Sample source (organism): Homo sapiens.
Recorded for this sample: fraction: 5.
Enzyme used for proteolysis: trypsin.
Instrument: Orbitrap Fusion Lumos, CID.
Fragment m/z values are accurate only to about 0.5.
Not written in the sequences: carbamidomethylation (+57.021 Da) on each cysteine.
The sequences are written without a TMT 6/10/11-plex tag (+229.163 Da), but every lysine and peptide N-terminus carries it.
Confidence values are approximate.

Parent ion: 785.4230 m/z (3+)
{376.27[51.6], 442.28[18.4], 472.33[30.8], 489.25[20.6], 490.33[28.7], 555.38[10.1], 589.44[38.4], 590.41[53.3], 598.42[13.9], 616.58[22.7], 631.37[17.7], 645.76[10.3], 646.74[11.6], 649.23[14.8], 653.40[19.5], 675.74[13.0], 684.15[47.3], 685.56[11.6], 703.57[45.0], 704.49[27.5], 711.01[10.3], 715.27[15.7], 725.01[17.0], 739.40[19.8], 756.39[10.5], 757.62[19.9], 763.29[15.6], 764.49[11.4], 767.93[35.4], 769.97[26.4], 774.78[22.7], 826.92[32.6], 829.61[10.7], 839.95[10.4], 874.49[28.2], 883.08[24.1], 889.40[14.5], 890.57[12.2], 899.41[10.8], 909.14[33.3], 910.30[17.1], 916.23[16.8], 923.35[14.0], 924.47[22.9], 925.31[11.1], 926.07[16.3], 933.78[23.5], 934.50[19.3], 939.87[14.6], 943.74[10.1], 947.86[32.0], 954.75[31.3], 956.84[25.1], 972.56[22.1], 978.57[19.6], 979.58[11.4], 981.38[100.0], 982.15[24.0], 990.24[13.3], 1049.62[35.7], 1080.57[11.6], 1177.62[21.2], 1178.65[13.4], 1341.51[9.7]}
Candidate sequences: {"VIFPYEAQN[Deamidated]DDELTIK": 0.70, "VIFPYEAQ[Deamidated]NDDELTIK": 0.30}
Protein: SH3 domain-containing kinase-binding protein 1 (SH3KBP1, Q96B97) | Residues: 274-289 | Organism: Homo sapiens | Neutral mass: 2353.247 Da
Ions assigned under the best match:
{376.27[51.6] (y1), 442.28[18.4] (b2), 472.33[30.8] (y2-NH3), 489.25[20.6] (y2), 490.33[28.7] (?), 555.38[10.1] (?), 589.44[38.4] (?), 590.41[53.3] (y3), 598.42[13.9] (?), 616.58[22.7] (?), 631.37[17.7] (?), 645.76[10.3] (?), 646.74[11.6] (?), 649.23[14.8] (?), 653.40[19.5] (y9^2), 675.74[13.0] (?), 684.15[47.3] (?), 685.56[11.6] (y4-H2O), 703.57[45.0] (y4), 704.49[27.5] (?), 711.01[10.3] (?), 715.27[15.7] (?), 725.01[17.0] (?), 739.40[19.8] (?), 756.39[10.5] (?), 757.62[19.9] (?), 763.29[15.6] (?), 764.49[11.4] (?), 767.93[35.4] (?), 769.97[26.4] (?), 774.78[22.7] (?), 826.92[32.6] (?), 829.61[10.7] (?), 839.95[10.4] (?), 874.49[28.2] (?), 883.08[24.1] (b13^2), 889.40[14.5] (?), 890.57[12.2] (?), 899.41[10.8] (?), 909.14[33.3] (?), 910.30[17.1] (?), 916.23[16.8] (?), 923.35[14.0] (?), 924.47[22.9] (b14-H2O^2), 925.31[11.1] (?), 926.07[16.3] (?), 933.78[23.5] (b14^2), 934.50[19.3] (?), 939.87[14.6] (?), 943.74[10.1] (?), 947.86[32.0] (?), 954.75[31.3] (?), 956.84[25.1] (?), 972.56[22.1] (?), 978.57[19.6] (b6), 979.58[11.4] (b6+i), 981.38[100.0] (?), 982.15[24.0] (?), 990.24[13.3] (b15^2), 1049.62[35.7] (b7), 1080.57[11.6] (?), 1177.62[21.2] (y8 or b8), 1178.65[13.4] (?), 1341.51[9.7] (?)}